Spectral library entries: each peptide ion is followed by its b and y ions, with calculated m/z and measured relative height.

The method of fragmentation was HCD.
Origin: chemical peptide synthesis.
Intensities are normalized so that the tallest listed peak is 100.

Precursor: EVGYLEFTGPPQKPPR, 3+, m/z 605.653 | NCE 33
175.119 27 y1
229.118 23 b2
249.163 15 y4²⁺
272.172 12 y2
286.140 10 b3
361.719 14 y6²⁺
369.224 100 y3
410.245 68 y7²⁺
438.756 55 y8²⁺
449.203 3 b4
489.280 59 y9²⁺
497.319 21 y4
562.287 2 b5
562.814 87 y10²⁺
625.378 8 y5
627.336 70 y11²⁺
683.878 66 y12²⁺
722.431 59 y6
765.409 3 y13²⁺
793.920 41 y14²⁺
819.484 71 y7
876.505 87 y8
939.446 4 b8
977.553 60 y9
1124.621 38 y10
1253.664 20 y11
1366.748 3 y12

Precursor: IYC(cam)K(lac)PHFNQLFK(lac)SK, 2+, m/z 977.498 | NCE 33
147.113 25 y1
234.145 51 y2
277.155 51 b2
434.261 54 y3
581.329 31 y4
610.825 19 y9²⁺
659.351 14 y10²⁺
694.413 8 y5
936.515 17 y7
1083.583 29 y8
1220.642 19 y9
1317.695 100 y10

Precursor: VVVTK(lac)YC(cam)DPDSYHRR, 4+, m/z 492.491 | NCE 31
175.119 13 y1
199.144 30 b2
234.643 1 y3²⁺
240.130 1 y5³⁺
298.213 7 b3
300.192 2 b5²⁺
310.823 1 y7³⁺
331.220 1 y2
359.691 20 y5²⁺
399.260 5 b4
417.204 6 y6²⁺
465.731 100 y7²⁺
468.279 1 y3
523.244 13 y8²⁺
557.251 1 y12³⁺
599.376 3 b5
668.808 1 b11²⁺
718.374 2 y5
762.440 1 b6
784.849 1 y11²⁺
818.869 1 b13²⁺
833.401 1 y6
896.920 1 b14²⁺
930.454 2 y7
1045.481 1 y8

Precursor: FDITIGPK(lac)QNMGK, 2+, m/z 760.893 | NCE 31
147.113 24 y1
204.134 8 y2
263.103 38 b2
335.175 5 y3
376.187 16 b3
437.726 6 y7²⁺
449.218 15 y4
466.237 19 y8²⁺
477.234 25 b4
522.779 3 y9²⁺
573.303 1 y10²⁺
577.276 11 y5
590.318 6 b5
744.393 7 b7
777.392 1 y6
874.445 28 y7
931.467 100 y8
1044.551 17 y9
1145.598 34 y10
1186.610 1 b10
1258.682 6 y11
1374.672 1 b12

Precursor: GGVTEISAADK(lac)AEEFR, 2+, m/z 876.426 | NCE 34
115.050 1 b2
175.119 19 y1
214.119 9 b3
315.166 12 b4
322.187 19 y2
444.209 13 b5
451.230 10 y3
557.293 3 b6
580.273 8 y4
598.283 1 y10²⁺
644.325 1 b7
651.310 13 y5
651.315 13 b13²⁺
715.362 1 b8
851.426 36 y6
966.453 23 y7
1037.490 34 y8
1108.527 36 y9
1195.559 100 y10
1308.643 36 y11
1437.686 12 y12
1538.733 8 y13

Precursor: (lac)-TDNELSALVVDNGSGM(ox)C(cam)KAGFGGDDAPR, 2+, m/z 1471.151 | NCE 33
175.119 55 y1
272.172 91 y2
343.209 100 y3
1114.563 54 b10

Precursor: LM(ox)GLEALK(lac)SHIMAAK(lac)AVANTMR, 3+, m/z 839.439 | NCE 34
175.119 30 y1
261.127 39 b2
261.129 39 y4²⁺
306.159 4 y2
318.148 56 b3
407.207 8 y3
431.232 8 b4
521.250 14 y4
552.795 10 y10²⁺
560.275 4 b5
584.805 5 b10²⁺
592.287 32 y5
631.312 3 b6
691.356 37 y6
743.387 13 y13²⁺
762.393 48 y7
786.903 9 y14²⁺
886.961 21 y15²⁺
943.503 18 y16²⁺
962.509 31 y8
979.022 29 y17²⁺
1033.546 42 y9
1043.543 39 y18²⁺
1100.085 6 y19²⁺
1104.583 56 y10
1128.596 56 y20²⁺
1202.113 3 y21²⁺
1235.624 100 y11
1348.708 50 y12
1485.766 22 y13
1554.802 5 b14
1572.798 41 y14
1772.915 11 y15

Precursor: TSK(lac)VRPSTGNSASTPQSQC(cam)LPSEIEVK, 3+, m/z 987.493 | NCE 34
147.113 27 y1
189.087 10 b2
246.181 23 y2
375.224 12 y3
389.203 10 b3
488.271 12 b4
488.308 29 y4
594.304 15 b11²⁺
644.373 27 b5
801.435 100 y7
914.519 13 y8
929.505 14 b8
1100.569 15 b10
1258.639 30 b12
1345.671 17 b13
1446.718 54 b14

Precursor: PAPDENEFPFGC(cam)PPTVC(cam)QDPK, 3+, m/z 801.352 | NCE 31
147.113 34 y1
169.097 7 b2
244.129 11 y4²⁺
244.166 100 y2
266.150 2 b3
324.145 1 y5²⁺
381.177 4 b4
472.729 2 y8²⁺
487.251 1 y4
510.219 7 b5
521.255 15 y9²⁺
601.271 7 y10²⁺
624.262 4 b6
629.781 3 y11²⁺
647.282 12 y5
703.316 5 y12²⁺
746.350 5 y6
751.842 7 y13²⁺
753.305 26 b7
825.376 1 y14²⁺
847.398 1 y7
900.373 25 b8
944.451 13 y8
1041.503 39 y9
1144.495 4 b10
1201.516 3 b11
1201.534 3 y10
1361.547 4 b12
1405.624 4 y12
1458.599 1 b13

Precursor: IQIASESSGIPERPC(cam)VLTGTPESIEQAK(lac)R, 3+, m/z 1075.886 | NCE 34
175.119 25 y1
242.150 100 b2
355.234 16 b3
375.235 4 y2
426.271 4 b4
446.272 4 y3
565.296 2 y9²⁺
574.331 18 y4
703.373 8 y5
729.378 2 b7
816.457 4 y6
873.431 3 b9
880.946 3 y15²⁺
903.489 24 y7
1083.568 4 b11
1129.585 37 y9
1205.600 7 b23²⁺
1205.623 7 y21²⁺
1230.632 3 y10
1262.142 2 b24²⁺
1287.654 15 y11
1388.702 14 y12
1501.786 6 y13
1600.854 2 y14

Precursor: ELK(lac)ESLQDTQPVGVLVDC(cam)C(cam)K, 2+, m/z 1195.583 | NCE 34
147.113 25 y1
243.134 18 b2
443.250 100 b3
572.293 36 b4
772.409 22 b6
855.451 19 b15²⁺

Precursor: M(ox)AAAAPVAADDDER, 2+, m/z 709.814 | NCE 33
175.119 20 y1
290.117 1 b3
304.162 3 y2
361.154 2 b4
432.191 4 b5
529.244 2 b6
529.741 2 y10²⁺
636.297 2 y13²⁺
720.279 27 y6
770.387 42 b9
885.413 100 b10
890.385 92 y8
1058.475 2 y10
1271.586 2 y13